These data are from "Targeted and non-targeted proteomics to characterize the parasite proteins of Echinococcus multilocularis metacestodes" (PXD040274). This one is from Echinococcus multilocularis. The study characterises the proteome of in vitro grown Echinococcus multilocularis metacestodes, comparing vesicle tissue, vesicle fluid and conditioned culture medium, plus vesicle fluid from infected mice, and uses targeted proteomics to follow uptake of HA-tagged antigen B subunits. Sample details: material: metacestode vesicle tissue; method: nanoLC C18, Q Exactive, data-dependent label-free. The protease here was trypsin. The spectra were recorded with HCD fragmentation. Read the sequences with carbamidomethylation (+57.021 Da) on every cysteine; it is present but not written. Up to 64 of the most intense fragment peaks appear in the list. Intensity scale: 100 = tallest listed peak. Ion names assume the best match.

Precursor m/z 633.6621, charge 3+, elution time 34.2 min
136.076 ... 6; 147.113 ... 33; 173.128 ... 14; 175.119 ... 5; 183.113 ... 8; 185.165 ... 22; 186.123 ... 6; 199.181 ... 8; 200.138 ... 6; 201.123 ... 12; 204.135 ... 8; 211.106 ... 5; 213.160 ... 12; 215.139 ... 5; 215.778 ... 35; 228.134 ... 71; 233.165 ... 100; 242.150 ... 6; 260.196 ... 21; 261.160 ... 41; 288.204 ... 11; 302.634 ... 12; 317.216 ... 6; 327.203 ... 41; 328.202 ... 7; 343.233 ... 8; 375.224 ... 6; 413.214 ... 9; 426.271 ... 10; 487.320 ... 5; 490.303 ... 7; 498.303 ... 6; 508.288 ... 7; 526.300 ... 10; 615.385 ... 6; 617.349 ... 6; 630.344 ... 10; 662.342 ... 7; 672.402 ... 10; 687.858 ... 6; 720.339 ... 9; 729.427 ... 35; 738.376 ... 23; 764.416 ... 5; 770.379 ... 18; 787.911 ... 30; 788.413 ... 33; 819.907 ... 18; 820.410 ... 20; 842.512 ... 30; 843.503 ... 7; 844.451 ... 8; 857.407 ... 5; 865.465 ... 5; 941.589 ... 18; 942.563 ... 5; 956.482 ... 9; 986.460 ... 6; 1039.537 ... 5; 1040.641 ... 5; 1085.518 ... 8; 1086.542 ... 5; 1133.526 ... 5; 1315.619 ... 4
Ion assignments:
- y1+ +K, 147.113
- y2+ +I, 260.196
- y10++, 662.342
- y12++ +TD, 770.379
- y13++ +V, 819.907
- b2+ +FL, 261.160
- y3-CH4SO+, 343.233
- y4-CH4SO+, 490.303
- y10-CH4SO++, 630.344
- y12-CH4SO++, 738.376
- y13-CH4SO++, 787.911
- a2+, 233.165
- y13-CH4SO++ isotope, 788.413
- y13++ isotope, 820.410
Candidate: FLVTDQQRIDEFM(+15.99)IK - 0.90
Mass error: +1.9 ppm | Cleavages seen: 5 of 14 | From protein: Enolase (EmuJ_000514200, A0A068Y6F2) | Observed mass: 1897.964 Da
Probable second peptide in the scan: LNVVIGGGAGLIGK (2+, m/z 634.39): y2+ 204.135, b2+ 228.134, y3+ 317.216, b3+ 327.203, b4+ 426.271, y7+ 615.385, y8+ 672.402, y9+ 729.427, y10+ 842.512, y12+ 1040.641